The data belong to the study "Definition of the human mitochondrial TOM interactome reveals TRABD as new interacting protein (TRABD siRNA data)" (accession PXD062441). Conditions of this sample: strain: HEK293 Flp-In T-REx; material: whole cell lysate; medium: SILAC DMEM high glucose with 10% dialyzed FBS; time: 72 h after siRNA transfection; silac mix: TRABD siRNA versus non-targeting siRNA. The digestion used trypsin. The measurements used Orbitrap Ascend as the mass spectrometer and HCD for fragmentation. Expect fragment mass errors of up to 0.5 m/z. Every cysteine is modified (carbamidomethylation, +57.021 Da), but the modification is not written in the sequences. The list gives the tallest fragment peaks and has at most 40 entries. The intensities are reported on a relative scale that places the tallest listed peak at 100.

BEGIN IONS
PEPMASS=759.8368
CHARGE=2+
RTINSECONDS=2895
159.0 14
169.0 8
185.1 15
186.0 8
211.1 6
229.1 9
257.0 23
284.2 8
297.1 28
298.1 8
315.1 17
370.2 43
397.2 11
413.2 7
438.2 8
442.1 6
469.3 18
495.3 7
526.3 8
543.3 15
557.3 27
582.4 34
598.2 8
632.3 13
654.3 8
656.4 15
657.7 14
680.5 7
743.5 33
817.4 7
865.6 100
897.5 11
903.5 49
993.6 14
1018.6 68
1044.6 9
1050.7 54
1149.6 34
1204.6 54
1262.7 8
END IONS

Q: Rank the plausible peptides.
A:
  EGQWDCSVCLVR[Label:13C(6)15N(4)] (99%)

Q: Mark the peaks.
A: b2-H2O 169.0, y1 185.1, y2 284.2, b3-H2O 297.1, b3 315.1, y3 397.2, y4 557.3, b5-H2O 598.2, y5 656.4, y6 743.5, y7 903.5, y8 1018.6, y9 1204.6

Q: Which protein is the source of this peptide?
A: E3 SUMO-protein ligase RanBP2 (RANBP2, P49792), residues 1607 to 1618.

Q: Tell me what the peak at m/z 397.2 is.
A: m/z 397.2 is labelled y3, which refers to the last 3 residues (LVR), charge 1+.

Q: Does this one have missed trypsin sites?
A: No missed sites.

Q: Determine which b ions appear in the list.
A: b3.